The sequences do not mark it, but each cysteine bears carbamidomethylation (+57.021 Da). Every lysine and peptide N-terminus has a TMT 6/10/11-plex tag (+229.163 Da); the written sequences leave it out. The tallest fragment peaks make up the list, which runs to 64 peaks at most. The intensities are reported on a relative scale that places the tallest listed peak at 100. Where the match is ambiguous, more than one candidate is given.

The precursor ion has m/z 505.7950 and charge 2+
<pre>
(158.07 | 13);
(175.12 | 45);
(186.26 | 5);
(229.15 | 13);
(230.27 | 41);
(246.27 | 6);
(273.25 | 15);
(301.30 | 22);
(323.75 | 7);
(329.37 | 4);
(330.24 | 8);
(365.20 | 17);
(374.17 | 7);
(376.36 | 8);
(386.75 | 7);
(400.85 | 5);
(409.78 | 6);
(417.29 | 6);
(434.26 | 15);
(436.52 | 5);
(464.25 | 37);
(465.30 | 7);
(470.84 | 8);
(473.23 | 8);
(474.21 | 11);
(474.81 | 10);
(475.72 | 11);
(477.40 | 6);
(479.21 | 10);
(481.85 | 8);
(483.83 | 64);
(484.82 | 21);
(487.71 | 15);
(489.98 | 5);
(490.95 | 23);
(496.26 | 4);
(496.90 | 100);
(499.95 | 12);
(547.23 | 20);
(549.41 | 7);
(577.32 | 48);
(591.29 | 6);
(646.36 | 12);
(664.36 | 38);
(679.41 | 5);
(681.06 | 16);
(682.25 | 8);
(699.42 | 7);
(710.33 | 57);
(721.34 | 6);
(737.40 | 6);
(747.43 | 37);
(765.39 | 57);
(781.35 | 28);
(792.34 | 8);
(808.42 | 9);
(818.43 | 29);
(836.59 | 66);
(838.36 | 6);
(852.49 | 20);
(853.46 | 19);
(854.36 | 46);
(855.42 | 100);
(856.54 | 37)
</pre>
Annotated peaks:
ion	m/z
y1+ +R	175.12
y2+ +A	246.27
y4+ +ST	434.26
y5+ +I	547.23
y6+ +Y	710.33
b1+ +A	301.30
b2+ +Y	464.25
b3+ +I	577.32
b4+ +S	664.36
b5+ +T	765.39
b6+ +A	836.59
y1-NH3+	158.07
y2-NH3+	229.15
y3-NH3+	330.24
b4-H2O+	646.36
b5-H2O+	747.43
b6-H2O+	818.43
a1+	273.25
a3+	549.41
a5+	737.40
a6+	808.42
p-H2O++	496.90
b2+ isotope	465.30
Possible identities:
* AYISTAR - 0.99
Modifications: only the fixed ones
Organism: Paratrimastix pyriformis
Measured neutral mass: 1009.575 Da
Residues whose order the peaks leave open: none

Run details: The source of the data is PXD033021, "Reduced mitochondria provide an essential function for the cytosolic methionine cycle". The sample derives from Paratrimastix pyriformis. Recorded for this sample: material: cells; tmt channels: differential centrifugation subcellular fractions (LOPIT). Proteolysis: trypsin. Instrument: Orbitrap Fusion, CID. Fragments were measured at unit resolution, so match them within 0.5 m/z.